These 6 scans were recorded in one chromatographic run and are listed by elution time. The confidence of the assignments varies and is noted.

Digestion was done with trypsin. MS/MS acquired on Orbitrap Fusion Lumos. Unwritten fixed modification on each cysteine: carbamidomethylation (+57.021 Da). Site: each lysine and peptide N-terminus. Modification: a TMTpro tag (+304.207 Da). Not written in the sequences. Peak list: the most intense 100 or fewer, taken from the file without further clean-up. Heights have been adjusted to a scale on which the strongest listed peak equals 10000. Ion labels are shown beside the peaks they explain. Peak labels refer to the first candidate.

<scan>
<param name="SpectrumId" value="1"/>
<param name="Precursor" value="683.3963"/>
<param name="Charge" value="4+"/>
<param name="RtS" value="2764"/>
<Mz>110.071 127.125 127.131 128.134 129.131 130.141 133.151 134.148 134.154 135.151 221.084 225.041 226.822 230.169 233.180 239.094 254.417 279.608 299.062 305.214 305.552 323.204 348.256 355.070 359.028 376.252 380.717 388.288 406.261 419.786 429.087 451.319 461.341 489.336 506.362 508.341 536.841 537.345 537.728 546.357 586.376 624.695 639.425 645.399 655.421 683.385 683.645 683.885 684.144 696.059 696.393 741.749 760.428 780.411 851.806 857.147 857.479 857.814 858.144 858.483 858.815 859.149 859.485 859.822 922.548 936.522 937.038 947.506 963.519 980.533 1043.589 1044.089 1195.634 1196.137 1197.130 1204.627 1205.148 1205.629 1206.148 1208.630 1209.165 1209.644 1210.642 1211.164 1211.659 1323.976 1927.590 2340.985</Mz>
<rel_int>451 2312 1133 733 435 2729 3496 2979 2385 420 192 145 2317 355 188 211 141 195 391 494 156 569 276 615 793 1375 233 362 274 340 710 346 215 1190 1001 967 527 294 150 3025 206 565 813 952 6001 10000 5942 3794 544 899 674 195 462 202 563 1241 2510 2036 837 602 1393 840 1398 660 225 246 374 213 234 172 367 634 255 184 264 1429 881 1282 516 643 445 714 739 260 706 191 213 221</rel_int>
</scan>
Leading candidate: no confident match

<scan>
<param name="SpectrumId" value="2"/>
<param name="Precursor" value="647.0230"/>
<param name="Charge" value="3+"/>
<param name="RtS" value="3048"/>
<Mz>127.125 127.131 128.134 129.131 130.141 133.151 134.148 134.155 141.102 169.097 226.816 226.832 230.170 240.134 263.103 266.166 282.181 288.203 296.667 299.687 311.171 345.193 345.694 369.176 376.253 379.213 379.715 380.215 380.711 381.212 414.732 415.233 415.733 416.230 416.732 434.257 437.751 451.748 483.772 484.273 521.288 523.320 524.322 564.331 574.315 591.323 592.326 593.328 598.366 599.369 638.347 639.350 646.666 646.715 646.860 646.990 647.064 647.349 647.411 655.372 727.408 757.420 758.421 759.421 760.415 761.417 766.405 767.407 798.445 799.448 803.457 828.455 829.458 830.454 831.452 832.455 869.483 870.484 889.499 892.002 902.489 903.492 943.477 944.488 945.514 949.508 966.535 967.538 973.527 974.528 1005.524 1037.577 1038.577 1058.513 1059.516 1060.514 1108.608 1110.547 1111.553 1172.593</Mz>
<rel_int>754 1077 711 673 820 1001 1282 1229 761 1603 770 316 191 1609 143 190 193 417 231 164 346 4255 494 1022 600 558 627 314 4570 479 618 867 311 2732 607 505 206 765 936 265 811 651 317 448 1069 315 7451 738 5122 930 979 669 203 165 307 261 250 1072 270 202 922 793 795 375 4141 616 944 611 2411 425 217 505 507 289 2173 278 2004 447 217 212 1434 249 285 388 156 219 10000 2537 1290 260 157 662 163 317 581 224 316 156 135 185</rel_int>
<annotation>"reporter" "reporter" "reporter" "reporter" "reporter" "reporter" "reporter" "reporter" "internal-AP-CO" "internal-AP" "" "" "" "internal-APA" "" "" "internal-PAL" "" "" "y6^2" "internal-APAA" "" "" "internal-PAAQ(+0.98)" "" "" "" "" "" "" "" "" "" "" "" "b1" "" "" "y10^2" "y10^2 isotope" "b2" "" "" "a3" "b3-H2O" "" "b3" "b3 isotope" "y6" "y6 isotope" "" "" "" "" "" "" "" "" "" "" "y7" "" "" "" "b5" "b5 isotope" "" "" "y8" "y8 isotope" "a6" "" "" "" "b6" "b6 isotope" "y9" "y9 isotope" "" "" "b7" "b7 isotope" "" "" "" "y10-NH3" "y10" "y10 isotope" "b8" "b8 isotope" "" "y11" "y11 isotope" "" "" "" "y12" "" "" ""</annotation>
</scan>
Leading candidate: ESAPAAAAPAAQ(+0.98)PALAAR, probability 99%
Monoisotopic mass: 1938.0495 Da | Bonds covered: 11 of 17 | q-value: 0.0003 | Order not fixed by the main ion series: P4-A5, P13-R18

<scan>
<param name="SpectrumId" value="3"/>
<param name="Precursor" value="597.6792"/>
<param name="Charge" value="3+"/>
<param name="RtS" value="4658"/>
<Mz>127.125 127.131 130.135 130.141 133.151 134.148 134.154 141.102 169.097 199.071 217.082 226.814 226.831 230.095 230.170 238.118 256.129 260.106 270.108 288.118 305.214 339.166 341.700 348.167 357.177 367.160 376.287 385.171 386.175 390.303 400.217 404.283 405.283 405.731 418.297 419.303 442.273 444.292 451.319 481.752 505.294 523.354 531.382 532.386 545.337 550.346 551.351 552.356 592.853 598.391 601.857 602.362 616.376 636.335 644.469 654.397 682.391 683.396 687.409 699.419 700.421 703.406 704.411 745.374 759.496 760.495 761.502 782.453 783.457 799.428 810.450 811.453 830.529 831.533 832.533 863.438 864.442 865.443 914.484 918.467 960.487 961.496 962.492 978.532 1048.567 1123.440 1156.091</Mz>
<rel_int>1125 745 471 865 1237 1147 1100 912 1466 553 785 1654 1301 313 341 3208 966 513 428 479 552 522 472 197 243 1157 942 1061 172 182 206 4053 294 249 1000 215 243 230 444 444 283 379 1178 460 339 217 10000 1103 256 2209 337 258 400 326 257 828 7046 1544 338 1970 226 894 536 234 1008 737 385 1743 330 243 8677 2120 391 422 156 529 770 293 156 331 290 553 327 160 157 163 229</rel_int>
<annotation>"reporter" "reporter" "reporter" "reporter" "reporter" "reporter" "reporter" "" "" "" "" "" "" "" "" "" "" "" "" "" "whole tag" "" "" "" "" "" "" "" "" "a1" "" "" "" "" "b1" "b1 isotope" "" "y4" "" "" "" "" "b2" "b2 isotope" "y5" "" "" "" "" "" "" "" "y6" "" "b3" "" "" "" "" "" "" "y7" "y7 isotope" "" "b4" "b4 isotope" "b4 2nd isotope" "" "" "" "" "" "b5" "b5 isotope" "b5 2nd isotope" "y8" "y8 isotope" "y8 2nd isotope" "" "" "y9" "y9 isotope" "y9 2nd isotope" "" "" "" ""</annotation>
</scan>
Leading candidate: ILLDAPCSATGVIR via the M+1 peak, probability 90%
Monoisotopic mass: 1789.0092 Da | Bonds covered: 10 of 13 | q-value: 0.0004 | Order not fixed by the main ion series: G11-R14

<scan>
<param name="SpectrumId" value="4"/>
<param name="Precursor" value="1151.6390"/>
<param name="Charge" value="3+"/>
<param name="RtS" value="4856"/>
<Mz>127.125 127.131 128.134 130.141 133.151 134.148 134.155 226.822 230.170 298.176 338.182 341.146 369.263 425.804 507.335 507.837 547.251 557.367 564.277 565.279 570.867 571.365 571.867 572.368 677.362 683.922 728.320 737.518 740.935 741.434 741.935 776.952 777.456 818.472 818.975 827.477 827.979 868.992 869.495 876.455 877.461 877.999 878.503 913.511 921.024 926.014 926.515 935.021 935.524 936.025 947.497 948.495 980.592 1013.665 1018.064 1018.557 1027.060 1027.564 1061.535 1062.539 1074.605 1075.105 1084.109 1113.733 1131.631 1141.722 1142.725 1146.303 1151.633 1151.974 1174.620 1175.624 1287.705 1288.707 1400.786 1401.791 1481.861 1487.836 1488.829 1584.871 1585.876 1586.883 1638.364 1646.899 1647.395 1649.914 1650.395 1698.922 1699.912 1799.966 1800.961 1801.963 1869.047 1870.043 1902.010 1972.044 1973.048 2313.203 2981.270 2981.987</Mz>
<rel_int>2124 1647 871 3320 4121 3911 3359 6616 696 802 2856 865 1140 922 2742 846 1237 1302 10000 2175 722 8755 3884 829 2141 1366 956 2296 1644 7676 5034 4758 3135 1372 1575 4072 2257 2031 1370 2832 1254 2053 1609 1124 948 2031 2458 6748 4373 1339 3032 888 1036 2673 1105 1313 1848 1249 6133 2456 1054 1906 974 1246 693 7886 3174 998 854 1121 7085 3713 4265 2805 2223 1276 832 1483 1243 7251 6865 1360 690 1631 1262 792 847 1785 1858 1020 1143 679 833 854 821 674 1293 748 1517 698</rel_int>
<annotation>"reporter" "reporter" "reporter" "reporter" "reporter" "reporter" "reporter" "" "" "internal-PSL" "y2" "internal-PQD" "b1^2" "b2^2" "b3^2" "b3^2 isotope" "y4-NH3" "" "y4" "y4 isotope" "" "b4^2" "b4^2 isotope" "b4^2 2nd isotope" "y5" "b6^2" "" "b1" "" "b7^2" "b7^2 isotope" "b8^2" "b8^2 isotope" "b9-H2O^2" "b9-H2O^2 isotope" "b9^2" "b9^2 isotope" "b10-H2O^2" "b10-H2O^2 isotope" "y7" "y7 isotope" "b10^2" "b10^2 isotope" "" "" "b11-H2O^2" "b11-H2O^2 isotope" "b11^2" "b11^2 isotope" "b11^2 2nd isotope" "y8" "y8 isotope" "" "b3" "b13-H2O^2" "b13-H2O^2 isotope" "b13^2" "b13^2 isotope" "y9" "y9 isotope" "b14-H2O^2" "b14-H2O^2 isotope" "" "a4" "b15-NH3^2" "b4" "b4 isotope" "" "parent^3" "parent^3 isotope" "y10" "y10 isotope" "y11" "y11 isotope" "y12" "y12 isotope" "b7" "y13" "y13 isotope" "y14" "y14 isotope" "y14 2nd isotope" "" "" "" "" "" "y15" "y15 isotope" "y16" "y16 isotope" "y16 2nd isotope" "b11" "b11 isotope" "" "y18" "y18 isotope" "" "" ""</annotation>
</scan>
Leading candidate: KLYQPQDATTNPSLILNAAQIPEYR, probability 99%
Monoisotopic mass: 3451.8960 Da | Bonds covered: 20 of 24 | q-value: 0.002 | Order not fixed by the main ion series: P5-Q6, A19-Q20, P22-E23, Y24-R25

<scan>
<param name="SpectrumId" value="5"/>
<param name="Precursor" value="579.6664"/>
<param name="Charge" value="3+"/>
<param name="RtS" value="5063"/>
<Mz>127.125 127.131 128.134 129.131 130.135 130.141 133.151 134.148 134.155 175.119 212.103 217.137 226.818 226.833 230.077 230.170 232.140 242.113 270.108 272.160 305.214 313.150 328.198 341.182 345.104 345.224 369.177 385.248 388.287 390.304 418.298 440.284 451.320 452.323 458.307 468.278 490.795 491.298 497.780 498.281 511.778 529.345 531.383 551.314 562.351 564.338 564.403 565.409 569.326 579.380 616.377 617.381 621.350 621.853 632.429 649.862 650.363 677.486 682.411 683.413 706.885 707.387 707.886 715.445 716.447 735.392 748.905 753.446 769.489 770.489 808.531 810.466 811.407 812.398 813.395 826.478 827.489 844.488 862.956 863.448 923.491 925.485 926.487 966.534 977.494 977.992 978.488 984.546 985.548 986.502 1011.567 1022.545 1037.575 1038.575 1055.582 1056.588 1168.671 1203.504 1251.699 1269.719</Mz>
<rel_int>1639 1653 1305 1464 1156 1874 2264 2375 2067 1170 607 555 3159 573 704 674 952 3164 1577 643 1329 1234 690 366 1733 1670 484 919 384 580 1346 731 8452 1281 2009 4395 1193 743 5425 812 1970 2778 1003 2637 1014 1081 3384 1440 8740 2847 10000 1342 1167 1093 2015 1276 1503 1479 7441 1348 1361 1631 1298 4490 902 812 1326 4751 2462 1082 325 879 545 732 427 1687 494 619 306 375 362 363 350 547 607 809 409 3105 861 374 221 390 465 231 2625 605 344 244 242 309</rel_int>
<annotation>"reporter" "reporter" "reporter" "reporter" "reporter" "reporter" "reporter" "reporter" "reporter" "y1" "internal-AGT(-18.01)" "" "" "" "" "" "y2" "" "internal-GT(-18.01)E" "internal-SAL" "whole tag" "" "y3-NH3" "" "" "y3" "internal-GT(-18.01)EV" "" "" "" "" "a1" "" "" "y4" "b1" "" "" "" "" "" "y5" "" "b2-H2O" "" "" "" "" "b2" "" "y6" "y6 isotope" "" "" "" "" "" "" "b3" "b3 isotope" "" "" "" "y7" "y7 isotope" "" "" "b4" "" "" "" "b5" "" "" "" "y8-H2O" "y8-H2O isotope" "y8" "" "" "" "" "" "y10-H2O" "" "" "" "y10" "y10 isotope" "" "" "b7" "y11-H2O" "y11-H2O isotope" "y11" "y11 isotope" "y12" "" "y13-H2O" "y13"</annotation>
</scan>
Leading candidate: YTLAGT(-18.01)EVSALLGR, probability 80% or YTLAGTE(-18.01)VSALLGR, probability 5%

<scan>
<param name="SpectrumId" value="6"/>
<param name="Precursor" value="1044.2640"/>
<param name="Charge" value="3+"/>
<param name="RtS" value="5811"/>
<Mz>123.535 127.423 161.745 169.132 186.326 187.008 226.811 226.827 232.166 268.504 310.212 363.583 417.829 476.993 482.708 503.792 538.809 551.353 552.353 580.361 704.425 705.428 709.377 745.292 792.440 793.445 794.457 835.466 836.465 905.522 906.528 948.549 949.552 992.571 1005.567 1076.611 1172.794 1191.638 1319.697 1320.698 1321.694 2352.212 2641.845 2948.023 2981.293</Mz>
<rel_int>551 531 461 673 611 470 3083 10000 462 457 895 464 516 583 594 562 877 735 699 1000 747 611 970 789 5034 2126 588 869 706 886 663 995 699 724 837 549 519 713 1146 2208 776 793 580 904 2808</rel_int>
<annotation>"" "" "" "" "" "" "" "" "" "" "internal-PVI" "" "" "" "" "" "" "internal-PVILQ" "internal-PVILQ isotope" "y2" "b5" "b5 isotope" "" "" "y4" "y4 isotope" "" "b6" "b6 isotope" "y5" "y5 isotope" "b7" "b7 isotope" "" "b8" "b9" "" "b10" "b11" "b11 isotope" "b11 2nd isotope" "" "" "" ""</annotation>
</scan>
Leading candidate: IASGAMLGADQPVILQLLEIPDEK via the M+1 peak, probability 90%
Monoisotopic mass: 3128.7652 Da | Bonds covered: 10 of 23 | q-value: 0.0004 | Taxon: Bdellovibrio bacteriovorus | Order not fixed by the main ion series: I1-A5, P12-E19, P21-D22, E23-K24